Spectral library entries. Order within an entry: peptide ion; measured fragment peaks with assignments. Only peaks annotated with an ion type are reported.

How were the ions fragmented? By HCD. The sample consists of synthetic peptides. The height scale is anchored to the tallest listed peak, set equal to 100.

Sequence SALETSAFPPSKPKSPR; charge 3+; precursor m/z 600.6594
120.081  16 [F immonium]; 131.082  19 [a2]; 157.133  4 [internal AL-CO]; 159.077  19 [b2]; 175.119  8 [y1]; 185.092  4 [internal PS]; 185.128  3 [internal AL]; 213.087  4 [internal ET-H2O]
215.139  10 [internal LE-CO]; 216.134  3 [internal SK]; 226.155  2 [internal KP]; 231.097  3 [internal ET]; 242.114  17 [internal TSA-H2O]; 243.135  11 [internal LE]; 244.166  3 [a3]; 254.151  3 [b3-H2O]
260.124  7 [internal TSA]; 272.160  9 [b3]; 282.144  2 [internal PPS]; 313.188  5 [internal PSK]; 356.725  2 [y6^2]; 359.203  3 [y3]; 389.167  3 [internal ETSA]; 401.203  2 [b4]
410.240  11 [internal PPSK]; 448.769  28 [y8^2]; 488.288  3 [y9-H2O^2]; 497.296  100 [y9^2]; 570.832  8 [y10^2]; 584.352  32 [y5]; 649.864  6 [y12^2]; 700.391  6 [y13^2]
712.452  3 [y6]; 764.911  3 [b15^2]; 799.482  8 [y7]; 879.513  2 [y8-NH3]; 896.531  42 [y8]; 975.580  3 [y9-H2O]; 976.565  5 [y9-NH3]; 993.584  62 [y9]
1140.653  6 [y10]
Estimated confidence: firm, 99%